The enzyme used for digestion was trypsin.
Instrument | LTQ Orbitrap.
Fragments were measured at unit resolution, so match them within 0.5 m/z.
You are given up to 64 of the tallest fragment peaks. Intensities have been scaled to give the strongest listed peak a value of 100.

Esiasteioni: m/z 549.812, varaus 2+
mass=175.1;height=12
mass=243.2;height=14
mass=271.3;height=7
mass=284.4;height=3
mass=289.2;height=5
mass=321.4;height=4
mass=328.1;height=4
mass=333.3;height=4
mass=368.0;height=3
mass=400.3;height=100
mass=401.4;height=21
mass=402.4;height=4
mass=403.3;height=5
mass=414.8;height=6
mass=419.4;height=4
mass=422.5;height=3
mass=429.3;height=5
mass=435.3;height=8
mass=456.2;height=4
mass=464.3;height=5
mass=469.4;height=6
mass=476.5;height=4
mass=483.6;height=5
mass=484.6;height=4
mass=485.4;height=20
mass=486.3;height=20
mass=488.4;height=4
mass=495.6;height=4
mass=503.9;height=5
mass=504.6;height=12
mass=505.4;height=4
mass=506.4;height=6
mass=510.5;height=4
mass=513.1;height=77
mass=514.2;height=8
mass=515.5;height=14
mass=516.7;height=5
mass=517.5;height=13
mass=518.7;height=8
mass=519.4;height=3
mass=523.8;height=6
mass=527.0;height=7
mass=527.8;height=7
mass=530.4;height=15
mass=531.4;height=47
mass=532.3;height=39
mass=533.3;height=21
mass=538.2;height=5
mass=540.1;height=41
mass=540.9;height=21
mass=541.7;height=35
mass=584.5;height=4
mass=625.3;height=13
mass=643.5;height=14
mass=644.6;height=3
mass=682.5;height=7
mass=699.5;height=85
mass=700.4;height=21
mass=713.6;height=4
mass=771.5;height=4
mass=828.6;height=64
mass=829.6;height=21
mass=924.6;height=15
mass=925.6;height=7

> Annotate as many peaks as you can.
400.3 y_3 | 699.5 b_6 | 828.6 y_7 | 541.7 prec-NH3²⁺ | 829.6 y_7 13C | 401.4 y_3 13C | 700.4 b_6 13C | 924.6 b_8 | 643.5 y_5 | 515.5 y_4 | 243.2 a_2 | 175.1 y_1 | 682.5 b_6-NH3 | 925.6 b_8 13C | 271.3 b_2 | 414.8 y_7²⁺ | 464.3 y_8²⁺ | 584.5 b_5 | 771.5 y_6 | 644.6 y_5 13C

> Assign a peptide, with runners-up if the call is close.
[Carbamidomethyl]-NVGKQDPKR [fairly confident]

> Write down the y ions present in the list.
y1, y3, y4, y5, y6, y7 and y8.

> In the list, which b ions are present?
b2, b5, b6 and b8.